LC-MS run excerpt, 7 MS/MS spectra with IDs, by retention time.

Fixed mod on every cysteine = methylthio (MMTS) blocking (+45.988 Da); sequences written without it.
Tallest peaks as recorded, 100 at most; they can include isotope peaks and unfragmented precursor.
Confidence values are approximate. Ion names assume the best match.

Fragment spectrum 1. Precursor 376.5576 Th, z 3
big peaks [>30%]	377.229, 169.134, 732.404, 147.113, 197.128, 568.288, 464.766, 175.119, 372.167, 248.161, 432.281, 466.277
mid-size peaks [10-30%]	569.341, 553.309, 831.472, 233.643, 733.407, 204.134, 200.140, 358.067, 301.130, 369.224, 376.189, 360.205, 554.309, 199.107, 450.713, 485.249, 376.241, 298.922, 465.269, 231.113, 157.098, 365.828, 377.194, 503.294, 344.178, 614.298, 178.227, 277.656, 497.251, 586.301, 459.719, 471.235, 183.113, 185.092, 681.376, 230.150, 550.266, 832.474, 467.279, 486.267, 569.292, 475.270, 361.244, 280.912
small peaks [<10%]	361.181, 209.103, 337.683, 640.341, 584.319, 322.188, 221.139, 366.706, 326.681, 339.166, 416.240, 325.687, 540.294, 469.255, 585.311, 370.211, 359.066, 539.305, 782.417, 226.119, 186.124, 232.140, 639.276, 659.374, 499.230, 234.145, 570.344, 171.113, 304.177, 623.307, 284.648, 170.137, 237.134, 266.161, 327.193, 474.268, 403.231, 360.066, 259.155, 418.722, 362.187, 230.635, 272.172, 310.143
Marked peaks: y6 = 732.404; y1 = 147.113; internal PVYHA = 568.288; y8++ = 464.766; internal YHA = 372.167; y2 = 248.161; y4 = 432.281; y5 = 569.341; y7 = 831.472; y6 iso1 = 733.407; b2 = 200.140; internal YHAI = 485.249; y8++ iso1 = 465.269; internal PVYH = 497.251; internal VYHA = 471.235; b2-NH3 = 183.113; internal PVYHAI = 681.376; y2-H2O = 230.150; y7 iso1 = 832.474; internal PVYHA iso1 = 569.292; y3 = 361.244; internal HAI = 322.188; y6++ = 366.706; y7++ = 416.240; y5 iso1 = 570.344
What it could be:
* AKPVYHAITK: 99%
Modifications: none; Precursor error: +1.0 ppm; Termini: one end was not made by the enzyme

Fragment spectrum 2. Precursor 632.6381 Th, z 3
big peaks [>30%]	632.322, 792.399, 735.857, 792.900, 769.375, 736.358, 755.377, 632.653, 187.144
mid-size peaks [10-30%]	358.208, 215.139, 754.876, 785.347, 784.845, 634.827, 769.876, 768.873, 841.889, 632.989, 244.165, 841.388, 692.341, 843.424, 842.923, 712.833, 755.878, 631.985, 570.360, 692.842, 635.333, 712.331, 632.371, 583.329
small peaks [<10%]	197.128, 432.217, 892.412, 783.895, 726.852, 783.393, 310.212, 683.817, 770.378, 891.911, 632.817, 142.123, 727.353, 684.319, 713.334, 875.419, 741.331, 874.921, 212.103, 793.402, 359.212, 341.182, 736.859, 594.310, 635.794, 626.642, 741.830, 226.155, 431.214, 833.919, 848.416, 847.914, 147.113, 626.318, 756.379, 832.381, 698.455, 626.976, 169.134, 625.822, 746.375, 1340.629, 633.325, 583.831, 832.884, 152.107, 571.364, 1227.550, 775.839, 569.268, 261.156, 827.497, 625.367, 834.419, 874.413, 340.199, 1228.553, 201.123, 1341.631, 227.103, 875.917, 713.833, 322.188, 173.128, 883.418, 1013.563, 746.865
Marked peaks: y15-H3PO4++ = 792.399; y14-H3PO4++ = 735.857; y15-H3PO4++ iso1 = 792.900; y14-H3PO4++ iso1 = 736.358; a2 = 187.144; b2 = 215.139; y14++ iso1 = 785.347; y14++ = 784.845; y12-H3PO4++ = 634.827; y15++ iso1 = 841.889; y2 = 244.165; y15++ = 841.388; y13-H3PO4++ = 692.341; y16-H3PO4++ iso1 = 843.424; y16-H3PO4++ = 842.923; y5 = 570.360; y13-H3PO4++ iso1 = 692.842; y12-H3PO4++ iso1 = 635.333; b2-H2O = 197.128; y16++ iso1 = 892.412; b3-H2O = 310.212; y12++ = 683.817; y16++ = 891.911; y12++ iso1 = 684.319; y13++ = 741.331; y15-H3PO4++ iso2 = 793.402; y14-H3PO4++ iso2 = 736.859; y13++ iso1 = 741.830; y2-H2O = 226.155; y1 = 147.113; y15-H2O++ = 832.381; y6 = 698.455; y15-H2O++ iso1 = 832.884; y5 iso1 = 571.364; y14-H2O++ = 775.839; y7 = 827.497; internal LS = 201.123; internal LS-CO = 173.128; y9 = 1013.563
What it could be:
* LTLSDGES[Phospho]GEEKPTKPK: 99%
Modifications: phosphorylation on S8; Precursor error: -0.0 ppm

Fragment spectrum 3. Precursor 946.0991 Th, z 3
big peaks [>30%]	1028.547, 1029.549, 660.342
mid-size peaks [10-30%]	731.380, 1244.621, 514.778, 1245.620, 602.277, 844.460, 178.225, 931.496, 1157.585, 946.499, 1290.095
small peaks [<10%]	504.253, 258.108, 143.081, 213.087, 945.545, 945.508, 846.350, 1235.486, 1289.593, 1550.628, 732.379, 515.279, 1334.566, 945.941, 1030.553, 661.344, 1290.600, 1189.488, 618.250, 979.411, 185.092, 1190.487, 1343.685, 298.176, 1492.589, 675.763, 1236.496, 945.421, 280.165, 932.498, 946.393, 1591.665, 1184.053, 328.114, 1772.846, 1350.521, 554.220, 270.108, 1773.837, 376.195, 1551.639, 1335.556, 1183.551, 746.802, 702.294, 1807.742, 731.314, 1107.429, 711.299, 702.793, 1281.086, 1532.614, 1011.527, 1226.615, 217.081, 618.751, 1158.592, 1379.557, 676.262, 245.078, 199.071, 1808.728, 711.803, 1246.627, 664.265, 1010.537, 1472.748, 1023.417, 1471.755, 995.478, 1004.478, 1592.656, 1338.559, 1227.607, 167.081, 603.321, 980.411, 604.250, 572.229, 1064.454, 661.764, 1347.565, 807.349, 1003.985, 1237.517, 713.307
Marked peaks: y10 = 1028.547; y10 iso1 = 1029.549; y6 = 660.342; y7 = 731.380; y12 = 1244.621; y10++ = 514.778; y12 iso1 = 1245.620; y8 = 844.460; y9 = 931.496; y11 = 1157.585; y26++ iso1 = 1290.095; y4 = 504.253; b3 = 258.108; b2 = 143.081; internal DP = 213.087; y26++ = 1289.593; y7 iso1 = 732.379; y10++ iso1 = 515.279; y10 iso2 = 1030.553; y6 iso1 = 661.344; y26++ iso2 = 1290.600; internal PS = 185.092; y13 = 1343.685; internal PSL = 298.176; b16 = 1492.589; internal PSL-H2O = 280.165; y9 iso1 = 932.498; b17 = 1591.665; y24++ iso1 = 1184.053; internal DPD = 328.114; y18 = 1772.846; internal PDG = 270.108; y18 iso1 = 1773.837; y3 = 376.195; y24++ = 1183.551; b16++ = 746.802; b19 = 1807.742; y26-NH3++ = 1281.086; y10-NH3 = 1011.527; y12-H2O = 1226.615; internal SE = 217.081; y11 iso1 = 1158.592; internal ED = 245.078; internal SE-H2O = 199.071; y12 iso2 = 1246.627; y10-H2O = 1010.537; y15 iso1 = 1472.748; y15 = 1471.755; y20++ iso1 = 1004.478; b17 iso1 = 1592.656; internal PS-H2O = 167.081; y5 = 603.321; internal PDGSTN = 572.229; y20++ = 1003.985
What it could be:
* AADPDGSTNPHGEDGAVSEPSLAGVQSNR isolated at M+1: 98%
Modifications: none

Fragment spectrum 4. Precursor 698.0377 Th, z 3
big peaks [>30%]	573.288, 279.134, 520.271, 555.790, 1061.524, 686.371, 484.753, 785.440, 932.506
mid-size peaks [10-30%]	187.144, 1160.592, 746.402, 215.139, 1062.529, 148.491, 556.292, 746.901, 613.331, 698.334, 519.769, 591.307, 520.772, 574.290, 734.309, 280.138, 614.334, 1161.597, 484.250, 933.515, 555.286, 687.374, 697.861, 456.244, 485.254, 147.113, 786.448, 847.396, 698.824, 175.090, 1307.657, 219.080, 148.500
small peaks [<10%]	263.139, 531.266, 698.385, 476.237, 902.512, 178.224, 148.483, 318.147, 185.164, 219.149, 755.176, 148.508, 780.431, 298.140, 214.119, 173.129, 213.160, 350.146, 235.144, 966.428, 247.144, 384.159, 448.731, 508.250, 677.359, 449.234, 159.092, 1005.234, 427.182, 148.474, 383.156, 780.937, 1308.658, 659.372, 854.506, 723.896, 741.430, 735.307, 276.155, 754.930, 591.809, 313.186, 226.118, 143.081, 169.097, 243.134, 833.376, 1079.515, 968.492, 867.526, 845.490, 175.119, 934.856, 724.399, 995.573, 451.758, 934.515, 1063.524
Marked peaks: y5 = 573.288; b10 = 1061.524; y6 = 686.371; y7 = 785.440; y8 = 932.506; a2 = 187.144; b11 = 1160.592; b2 = 215.139; b10 iso1 = 1062.529; y5 iso1 = 574.290; b11 iso1 = 1161.597; y8 iso1 = 933.515; y6 iso1 = 687.374; y1 = 147.113; y7 iso1 = 786.448; b12 = 1307.657; b10++ = 531.266; y4 = 476.237; internal PAE = 298.140; internal PHD = 350.146; b6 = 677.359; internal PAEE = 427.182; b12 iso1 = 1308.658; y2 = 276.155; y8 iso2 = 934.515; b10 iso2 = 1063.524
What it could be:
* TILPHDPTADVFVIPAEEK: 99%
Modifications: none; Precursor error: +1.2 ppm

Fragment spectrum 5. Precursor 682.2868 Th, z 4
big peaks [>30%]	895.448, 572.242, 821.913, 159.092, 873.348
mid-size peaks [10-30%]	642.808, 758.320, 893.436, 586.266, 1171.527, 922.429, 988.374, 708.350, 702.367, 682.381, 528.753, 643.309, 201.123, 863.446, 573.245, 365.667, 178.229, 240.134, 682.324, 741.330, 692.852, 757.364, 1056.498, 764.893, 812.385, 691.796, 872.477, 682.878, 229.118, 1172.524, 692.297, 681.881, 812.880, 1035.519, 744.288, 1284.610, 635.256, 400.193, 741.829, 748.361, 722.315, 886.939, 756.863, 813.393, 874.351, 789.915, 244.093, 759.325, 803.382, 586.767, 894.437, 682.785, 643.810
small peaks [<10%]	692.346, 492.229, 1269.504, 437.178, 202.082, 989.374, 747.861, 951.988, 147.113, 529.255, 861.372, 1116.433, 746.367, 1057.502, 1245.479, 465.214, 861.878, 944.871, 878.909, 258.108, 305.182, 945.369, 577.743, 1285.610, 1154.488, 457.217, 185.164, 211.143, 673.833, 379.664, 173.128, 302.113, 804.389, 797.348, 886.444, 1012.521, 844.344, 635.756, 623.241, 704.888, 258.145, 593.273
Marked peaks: b6 = 572.242; imm W = 159.092; b8 = 873.348; y11-H3PO4++ = 642.808; b7 = 758.320; y8-H3PO4 = 893.436; y10-H3PO4++ = 586.266; y10-H3PO4 = 1171.527; b9 = 988.374; y9-H3PO4++ = 528.753; y11-H3PO4++ iso1 = 643.309; y2-NH3 = 201.123; b6 iso1 = 573.245; internal KE-H2O = 240.134; y12++ = 741.330; y13-H3PO4++ iso1 = 757.364; y9-H3PO4 = 1056.498; y11++ = 691.796; internal EV = 229.118; y10-H3PO4 iso1 = 1172.524; y11++ iso1 = 692.297; y11-H3PO4 = 1284.610; y10++ = 635.256; b4 = 400.193; y12++ iso1 = 741.829; y13-H3PO4++ = 756.863; b8 iso1 = 874.351; internal DQ = 244.093; b7 iso1 = 759.325; y10-H3PO4++ iso1 = 586.767; y8-H3PO4 iso1 = 894.437; y11-H3PO4++ iso2 = 643.810; y12-H3PO4++ = 692.346; y10 = 1269.504; b8++ = 437.178; b9 iso1 = 989.374; y1 = 147.113; y9-H3PO4++ iso1 = 529.255; y14-NH3++ = 861.372; b10 = 1116.433; y7-H3PO4 = 746.367; y9-H3PO4 iso1 = 1057.502; b11 = 1245.479; y14-NH3++ iso1 = 861.878; internal QE = 258.108; y3 = 305.182; y9++ = 577.743; y11-H3PO4 iso1 = 1285.610; b5 = 457.217; b7++ = 379.664; internal DW = 302.113; y7 = 844.344; y10++ iso1 = 635.756; b11++ = 623.241; internal KE = 258.145
What it could be:
* GRADGDWDDQEVLDYFS[Phospho]DKESAK: 98%
Modifications: phosphorylation on S17; Precursor error: -0.0 ppm

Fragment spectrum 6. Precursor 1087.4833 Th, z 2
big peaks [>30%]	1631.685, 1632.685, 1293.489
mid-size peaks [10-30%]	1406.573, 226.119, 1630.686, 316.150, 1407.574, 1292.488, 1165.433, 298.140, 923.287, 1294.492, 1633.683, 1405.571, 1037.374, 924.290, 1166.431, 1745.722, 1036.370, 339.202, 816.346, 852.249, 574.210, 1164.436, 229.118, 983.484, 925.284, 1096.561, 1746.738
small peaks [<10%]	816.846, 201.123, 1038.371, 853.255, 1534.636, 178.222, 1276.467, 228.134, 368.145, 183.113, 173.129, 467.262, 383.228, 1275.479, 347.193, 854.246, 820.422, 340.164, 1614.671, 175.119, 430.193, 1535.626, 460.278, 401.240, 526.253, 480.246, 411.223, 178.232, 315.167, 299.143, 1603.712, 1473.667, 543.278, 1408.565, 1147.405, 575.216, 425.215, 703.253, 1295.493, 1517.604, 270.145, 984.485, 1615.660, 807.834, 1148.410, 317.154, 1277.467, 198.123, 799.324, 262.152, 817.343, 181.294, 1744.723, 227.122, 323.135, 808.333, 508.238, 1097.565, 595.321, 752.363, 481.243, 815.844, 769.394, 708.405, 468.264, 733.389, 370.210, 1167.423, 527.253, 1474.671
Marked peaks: y13 iso1 = 1631.685; y13 iso2 = 1632.685; y10 iso1 = 1293.489; y11 iso1 = 1406.573; y13 = 1630.686; b3 = 316.150; y11 iso2 = 1407.574; y10 = 1292.488; y9 iso1 = 1165.433; b3-H2O = 298.140; y7 = 923.287; y10 iso2 = 1294.492; y13 iso3 = 1633.683; y11 = 1405.571; y8 iso1 = 1037.374; y7 iso1 = 924.290; y9 iso2 = 1166.431; y14 iso1 = 1745.722; y8 = 1036.370; internal PQL = 339.202; y13++ iso1 = 816.346; y6 = 852.249; y4 = 574.210; y9 = 1164.436; b2 = 229.118; y14 iso2 = 1746.738; y13++ iso2 = 816.846; a2 = 201.123; y8 iso2 = 1038.371; y6 iso1 = 853.255; internal PQLQ = 467.262; internal NPQ = 340.164; y1 = 175.119; internal DSLN = 430.193; b5-NH3 = 526.253; b4-H2O = 411.223; internal SLN = 315.167; b3-H2O iso1 = 299.143; b5 = 543.278; y9-NH3 = 1147.405; y4 iso1 = 575.216; y3 = 425.215; y5 = 703.253; y10 iso3 = 1295.493; y9-NH3 iso1 = 1148.410; b3 iso1 = 317.154; y2 = 262.152; y13++ iso3 = 817.343; y14 = 1744.723; internal PQLQQ = 595.321; y13++ = 815.844; internal PQLQQL = 708.405; internal PQLQ iso1 = 468.264; internal QLQ = 370.210; b5-NH3 iso1 = 527.253
What it could be:
* LDSLNPQLQQLACECYSR isolated at M+1: 99%
Modifications: only the fixed ones

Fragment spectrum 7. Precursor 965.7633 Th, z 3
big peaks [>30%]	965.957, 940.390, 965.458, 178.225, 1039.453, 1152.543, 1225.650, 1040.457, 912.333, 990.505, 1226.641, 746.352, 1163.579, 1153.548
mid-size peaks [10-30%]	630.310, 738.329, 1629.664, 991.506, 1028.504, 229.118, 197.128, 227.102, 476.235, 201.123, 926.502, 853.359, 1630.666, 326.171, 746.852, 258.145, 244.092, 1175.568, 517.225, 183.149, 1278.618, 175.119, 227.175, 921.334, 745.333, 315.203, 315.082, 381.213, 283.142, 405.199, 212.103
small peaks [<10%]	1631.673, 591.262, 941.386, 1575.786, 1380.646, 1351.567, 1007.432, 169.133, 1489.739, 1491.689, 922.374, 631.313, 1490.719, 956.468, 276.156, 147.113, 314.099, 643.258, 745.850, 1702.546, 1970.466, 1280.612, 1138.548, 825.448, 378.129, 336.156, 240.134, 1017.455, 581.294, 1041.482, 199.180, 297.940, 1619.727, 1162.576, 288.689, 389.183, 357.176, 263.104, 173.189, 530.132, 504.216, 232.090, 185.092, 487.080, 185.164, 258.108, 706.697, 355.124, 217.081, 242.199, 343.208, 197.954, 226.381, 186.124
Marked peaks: y8 = 940.390; y9 = 1039.453; y10 = 1152.543; y9 iso1 = 1040.457; y10 iso1 = 1153.548; b6 = 630.310; y6 = 738.329; b14 = 1629.664; y4 = 476.235; y7 = 853.359; b14 iso1 = 1630.666; y2-H2O = 258.145; b5 = 517.225; b7 = 745.333; b3-H2O = 283.142; y3 = 405.199; b14 iso2 = 1631.673; y5 = 591.262; y8 iso1 = 941.386; y12 = 1380.646; b12 = 1351.567; b9 = 1007.432; y8-H2O = 922.374; b6 iso1 = 631.313; y2 = 276.156; y1 = 147.113; internal DFD = 378.129; b9++ = 504.216
What it could be:
* DGKSELDFDTDQYDILVSDFDAEEK isolated at M+1: 99%
Modifications: none

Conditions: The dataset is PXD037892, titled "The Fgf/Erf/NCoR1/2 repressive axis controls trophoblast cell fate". Species of origin: Mus musculus. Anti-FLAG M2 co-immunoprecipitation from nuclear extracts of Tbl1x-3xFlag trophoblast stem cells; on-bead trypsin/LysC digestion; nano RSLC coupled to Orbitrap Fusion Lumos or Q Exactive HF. Experimental condition: strain: TSGFP trophoblast stem cell line; material: trophoblast stem cells; genotype: Tbl1x-3xFlag overexpression; treatment: PD0325901; dose: 3 µM; extract: anti-FLAG co-immunoprecipitation of nuclear extract, on-bead digest; method: Orbitrap Fusion Lumos. The digesting enzyme was trypsin. The method of fragmentation was HCD.